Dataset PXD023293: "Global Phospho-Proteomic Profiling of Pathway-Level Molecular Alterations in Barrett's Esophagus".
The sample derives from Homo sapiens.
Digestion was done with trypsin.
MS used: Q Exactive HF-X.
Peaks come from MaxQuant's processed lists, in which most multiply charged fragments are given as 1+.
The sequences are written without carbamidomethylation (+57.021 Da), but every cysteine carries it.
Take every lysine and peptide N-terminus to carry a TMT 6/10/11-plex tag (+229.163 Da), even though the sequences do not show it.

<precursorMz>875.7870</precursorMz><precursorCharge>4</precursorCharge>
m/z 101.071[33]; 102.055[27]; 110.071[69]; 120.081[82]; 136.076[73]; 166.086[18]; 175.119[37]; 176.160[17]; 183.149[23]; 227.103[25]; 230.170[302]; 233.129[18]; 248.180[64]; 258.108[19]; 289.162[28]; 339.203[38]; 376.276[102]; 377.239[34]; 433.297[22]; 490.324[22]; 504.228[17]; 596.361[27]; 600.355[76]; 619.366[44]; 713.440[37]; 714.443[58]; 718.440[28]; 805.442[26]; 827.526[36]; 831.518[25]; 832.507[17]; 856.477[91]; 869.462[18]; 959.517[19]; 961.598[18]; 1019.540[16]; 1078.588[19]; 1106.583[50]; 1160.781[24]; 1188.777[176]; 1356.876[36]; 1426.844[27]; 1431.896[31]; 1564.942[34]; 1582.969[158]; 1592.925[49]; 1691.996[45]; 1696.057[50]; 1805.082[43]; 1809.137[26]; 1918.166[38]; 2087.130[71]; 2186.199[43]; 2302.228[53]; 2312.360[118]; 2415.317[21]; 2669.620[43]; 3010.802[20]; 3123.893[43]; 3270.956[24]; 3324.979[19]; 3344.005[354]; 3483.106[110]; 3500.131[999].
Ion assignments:
376.276: y1+ +K
1356.876: y7+
1582.969: y9+ +PE
1696.057: y10+ +L
1809.137: y11+ +I
2312.360: y15+
2669.620: y16+ +K
3010.802: y19+ +EVI
3123.893: y20+ +L
377.239: b1+ +F
490.324: b2+ +L
619.366: b3+ +E
718.440: b4+ +V
831.518: b5+ +I
1188.777: b6+ +K
1592.925: b9+ +PFC
1691.996: b10+ +V
1805.082: b11+ +I
1918.166: b12+ +L
1160.781: a6+
1564.942: a9+
3500.131: p+
504.228: internal-PFCV
101.071: Imm-Q
102.055: Imm-E
120.081: Imm-F
230.170: intact tag
Proposed peptide: FLEVIKPFCVILPEIQKPERK
Confidence: very high
Modifications: only the fixed ones
Mass error: +0.4 ppm
Share of listed intensity explained: 60%
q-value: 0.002
Residues whose order the peaks leave open: P7-C9, P13-E14, I15-R20